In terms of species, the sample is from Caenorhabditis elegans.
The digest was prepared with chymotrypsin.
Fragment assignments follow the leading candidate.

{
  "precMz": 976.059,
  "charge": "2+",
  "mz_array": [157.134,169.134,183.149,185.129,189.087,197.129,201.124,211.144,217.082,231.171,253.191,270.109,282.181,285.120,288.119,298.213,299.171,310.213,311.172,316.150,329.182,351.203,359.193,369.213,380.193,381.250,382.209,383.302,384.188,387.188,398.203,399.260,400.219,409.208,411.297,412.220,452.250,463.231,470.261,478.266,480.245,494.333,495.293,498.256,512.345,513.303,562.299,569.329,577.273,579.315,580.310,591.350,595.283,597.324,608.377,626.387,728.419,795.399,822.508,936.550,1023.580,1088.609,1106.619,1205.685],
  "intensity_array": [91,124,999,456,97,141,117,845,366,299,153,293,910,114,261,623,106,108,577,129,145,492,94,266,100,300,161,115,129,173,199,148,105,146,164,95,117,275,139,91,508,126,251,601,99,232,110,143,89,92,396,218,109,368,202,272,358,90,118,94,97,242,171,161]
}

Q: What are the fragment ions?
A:
- a(2), 157.134
- b(2), 185.129
- y(2), 231.171
- int. ASE-H2O, 270.109
- int. PIA, 282.181
- int. ASE, 288.119
- b(3), 298.213
- int. VPI, 310.213
- int. NPV, 311.172
- int. SEV, 316.150
- int. ITN, 329.182
- int. PIAS, 369.213
- int. VPIA, 381.250
- a(4), 383.302
- int. ASEV, 387.188
- int. PVNS, 398.203
- int. AIIT, 399.260
- b(4), 411.297
- int. TNPV, 412.220
- b(5)-H2O, 494.333
- int. PIASE, 498.256
- b(5), 512.345
- int. PIASEV, 597.324
- b(6)-H2O, 608.377
- b(6), 626.387
- y(7), 728.419
- b(8), 822.508
- b(9), 936.550
- b(10), 1023.580
- b(11)-H2O, 1106.619
- b(12)-H2O, 1205.685

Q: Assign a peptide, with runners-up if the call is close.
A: IAIITNPVNSTVPIASEVL - 99%

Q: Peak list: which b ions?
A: b2, b3, b4, b5, b6, b8, b9 and b10.

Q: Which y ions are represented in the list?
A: y2 and y7.